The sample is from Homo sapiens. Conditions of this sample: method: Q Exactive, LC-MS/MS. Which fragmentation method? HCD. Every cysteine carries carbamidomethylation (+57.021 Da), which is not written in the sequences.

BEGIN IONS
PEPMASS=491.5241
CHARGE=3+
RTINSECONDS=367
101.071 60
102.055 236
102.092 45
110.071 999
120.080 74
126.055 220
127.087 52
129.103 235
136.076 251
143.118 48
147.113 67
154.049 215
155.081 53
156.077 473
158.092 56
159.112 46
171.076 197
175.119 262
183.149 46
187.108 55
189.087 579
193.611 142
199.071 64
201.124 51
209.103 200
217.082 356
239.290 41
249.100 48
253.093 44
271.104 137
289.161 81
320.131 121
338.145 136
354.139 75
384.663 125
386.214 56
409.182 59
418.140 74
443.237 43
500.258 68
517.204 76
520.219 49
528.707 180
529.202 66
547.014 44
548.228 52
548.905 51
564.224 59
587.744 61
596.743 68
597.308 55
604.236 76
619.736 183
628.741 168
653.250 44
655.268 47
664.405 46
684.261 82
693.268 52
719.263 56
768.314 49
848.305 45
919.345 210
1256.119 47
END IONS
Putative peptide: SEEAHAEDSVM[+15.9949]DH 99%
Modified residues: oxidation on M11; Explained intensity: 60%; Protein match: SERPINE1 mRNA-binding protein 1 (SERBP1, Q8NC51); Organism: Homo sapiens; Neutral mass: 1471.550 Da; Order not shown by the fragments: none
Explained peaks: immonium E (102.06), immonium H (110.07), y1 (156.08), int. SV-CO (159.11), int. SV (187.11), a2 (189.09), b2-H2O (199.07), int. AH (209.10), b2 (217.08), y2-H2O (253.09), y2 (271.10), int. EAH (338.15), y3-CH4SO (354.14), int. EAHA (409.18), y3 (418.14), y4 (517.20), y9++ (528.71), y10++ (564.22), y11-CH4SO++ (596.74), y5 (604.24), y11-H2O++ (619.74), y11++ (628.74), y6-CH4SO (655.27), y12-H2O++ (684.26), y12++ (693.27), y6 (719.26), y7 (848.31), y8 (919.35)